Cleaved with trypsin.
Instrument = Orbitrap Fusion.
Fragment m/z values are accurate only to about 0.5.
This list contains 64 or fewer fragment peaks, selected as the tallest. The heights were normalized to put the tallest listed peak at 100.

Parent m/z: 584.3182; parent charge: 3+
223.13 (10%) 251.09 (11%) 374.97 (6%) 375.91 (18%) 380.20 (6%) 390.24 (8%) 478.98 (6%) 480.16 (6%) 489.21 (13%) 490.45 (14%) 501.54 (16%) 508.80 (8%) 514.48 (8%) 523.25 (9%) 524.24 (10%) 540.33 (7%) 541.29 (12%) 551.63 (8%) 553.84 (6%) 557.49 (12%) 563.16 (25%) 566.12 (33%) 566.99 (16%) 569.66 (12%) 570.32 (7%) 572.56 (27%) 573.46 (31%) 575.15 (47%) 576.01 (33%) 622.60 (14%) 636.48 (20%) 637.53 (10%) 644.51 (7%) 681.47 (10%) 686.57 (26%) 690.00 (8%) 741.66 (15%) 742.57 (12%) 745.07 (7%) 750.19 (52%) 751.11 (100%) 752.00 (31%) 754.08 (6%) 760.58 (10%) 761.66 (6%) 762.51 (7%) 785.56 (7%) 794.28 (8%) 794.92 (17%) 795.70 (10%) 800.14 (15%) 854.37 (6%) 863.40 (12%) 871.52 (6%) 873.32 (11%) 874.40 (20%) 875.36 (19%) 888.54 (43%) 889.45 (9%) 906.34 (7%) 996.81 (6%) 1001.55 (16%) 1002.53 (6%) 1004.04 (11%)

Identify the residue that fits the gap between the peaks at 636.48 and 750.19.
The residue mass of asparagine (N) is 114.04, which matches the gap of 113.71.

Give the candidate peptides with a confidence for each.
YSEVKPALINM[+15.9949]VTAAK (99%)

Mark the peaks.
223.13 → a2
251.09 → b2
375.91 → y7²⁺
380.20 → b3
390.24 → y4
489.21 → y5
501.54 → b9²⁺
636.48 → y6
637.53 → y6+i
681.47 → b12²⁺
686.57 → y13²⁺
750.19 → y7
751.11 → y14²⁺
785.56 → y15-H2O²⁺
863.40 → y8
871.52 → b8-NH3
888.54 → b8
889.45 → b8+i
1001.55 → b9
1002.53 → b9+i

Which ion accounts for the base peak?
The peak at m/z 751.11 belongs to y14²⁺, i.e. the last 14 residues (EVKPALINMVTAAK), charge 2+.

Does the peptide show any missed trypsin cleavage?
No, none.